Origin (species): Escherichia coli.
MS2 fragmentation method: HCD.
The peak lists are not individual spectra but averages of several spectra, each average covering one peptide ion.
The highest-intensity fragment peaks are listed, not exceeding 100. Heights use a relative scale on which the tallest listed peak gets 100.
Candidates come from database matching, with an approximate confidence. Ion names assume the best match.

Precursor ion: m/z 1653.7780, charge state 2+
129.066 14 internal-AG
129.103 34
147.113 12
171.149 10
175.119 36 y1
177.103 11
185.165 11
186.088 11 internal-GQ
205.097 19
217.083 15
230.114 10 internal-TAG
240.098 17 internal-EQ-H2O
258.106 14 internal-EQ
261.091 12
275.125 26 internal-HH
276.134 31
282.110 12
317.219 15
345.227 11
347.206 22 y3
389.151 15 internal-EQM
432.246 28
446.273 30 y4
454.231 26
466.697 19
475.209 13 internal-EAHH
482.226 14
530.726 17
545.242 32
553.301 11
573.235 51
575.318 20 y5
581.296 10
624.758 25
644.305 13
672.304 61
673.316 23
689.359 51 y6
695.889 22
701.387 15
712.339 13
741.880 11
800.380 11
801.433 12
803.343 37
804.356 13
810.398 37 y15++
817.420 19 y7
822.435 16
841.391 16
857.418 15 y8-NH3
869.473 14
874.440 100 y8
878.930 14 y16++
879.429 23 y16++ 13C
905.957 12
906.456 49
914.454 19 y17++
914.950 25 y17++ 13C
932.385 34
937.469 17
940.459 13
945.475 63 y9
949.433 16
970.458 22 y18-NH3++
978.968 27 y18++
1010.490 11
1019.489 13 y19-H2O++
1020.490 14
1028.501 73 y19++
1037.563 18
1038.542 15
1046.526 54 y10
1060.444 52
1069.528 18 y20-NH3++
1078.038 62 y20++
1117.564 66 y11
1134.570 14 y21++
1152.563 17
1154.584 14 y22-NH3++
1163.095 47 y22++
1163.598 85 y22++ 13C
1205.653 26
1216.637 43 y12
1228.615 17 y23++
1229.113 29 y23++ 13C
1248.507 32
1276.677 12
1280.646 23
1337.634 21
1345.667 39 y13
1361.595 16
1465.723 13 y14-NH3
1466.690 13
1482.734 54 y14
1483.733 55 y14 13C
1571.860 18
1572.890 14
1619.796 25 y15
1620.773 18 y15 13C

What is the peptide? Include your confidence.
MCLVM(ox)EQMGLVVEAHHHEVATAGQNEVATR
ID confidence: high, 90%

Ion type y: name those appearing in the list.
y1, y3, y4, y5, y6, y7, y8, y9, y10, y11, y12, y13, y14, y15, y16, y17, y18, y19, y20, y21, y22 and y23.

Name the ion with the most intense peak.
m/z 874.440 corresponds to y8, i.e. the last 8 residues (GQNEVATR), charge 1+.

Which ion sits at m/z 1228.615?
For m/z 1228.615, the assignment is y23++: the last 23 residues (MGLVVEAHHHEVATAGQNEVATR), charge 2+.

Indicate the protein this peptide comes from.
Glutamine synthetase (glnA, P0A9C5), residues 196 to 225.